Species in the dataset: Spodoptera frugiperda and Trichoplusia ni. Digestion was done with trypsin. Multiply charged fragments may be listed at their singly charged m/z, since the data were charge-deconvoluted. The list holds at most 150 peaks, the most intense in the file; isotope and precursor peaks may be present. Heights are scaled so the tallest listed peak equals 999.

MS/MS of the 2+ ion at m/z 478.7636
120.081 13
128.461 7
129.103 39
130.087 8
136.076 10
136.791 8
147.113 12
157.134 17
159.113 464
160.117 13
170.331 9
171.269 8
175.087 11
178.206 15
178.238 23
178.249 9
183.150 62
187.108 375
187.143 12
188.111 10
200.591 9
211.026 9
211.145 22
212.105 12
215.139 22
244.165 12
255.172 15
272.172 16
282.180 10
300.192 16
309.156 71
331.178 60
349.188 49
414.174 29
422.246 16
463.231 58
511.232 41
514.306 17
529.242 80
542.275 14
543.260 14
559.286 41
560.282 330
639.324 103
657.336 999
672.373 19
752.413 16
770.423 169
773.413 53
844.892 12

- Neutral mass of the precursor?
  955.513 Da; that is (m/z − 1.00728) times 2.

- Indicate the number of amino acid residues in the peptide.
  The peptide has 8 residues.

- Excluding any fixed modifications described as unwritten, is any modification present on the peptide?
  Yep: oxidation on W7.

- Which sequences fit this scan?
  SVLPPNW[Oxidation]K
Confidence: 90%

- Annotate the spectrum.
  657.34 = y5 | 159.11 = a2 | 187.11 = b2 | 560.28 = y4 | 770.42 = y6 | 309.16 = int(PPN) | 183.15 = int(LP-CO) | 331.18 = y2-H2O | 463.23 = y3 | 349.19 = y2 | 511.23 = int(PPNW[Oxidation]) | 129.10 = y1-H2O | 414.17 = int(PNW[Oxidation]) | 211.15 = int(LP) | 300.19 = b3 | 542.28 = y4-H2O | 543.26 = y4-NH3 | 160.12 = a2 iso1 | 147.11 = y1 | 212.11 = int(PN) | 282.18 = b3-H2O | 188.11 = b2 iso1 | 130.09 = y1-NH3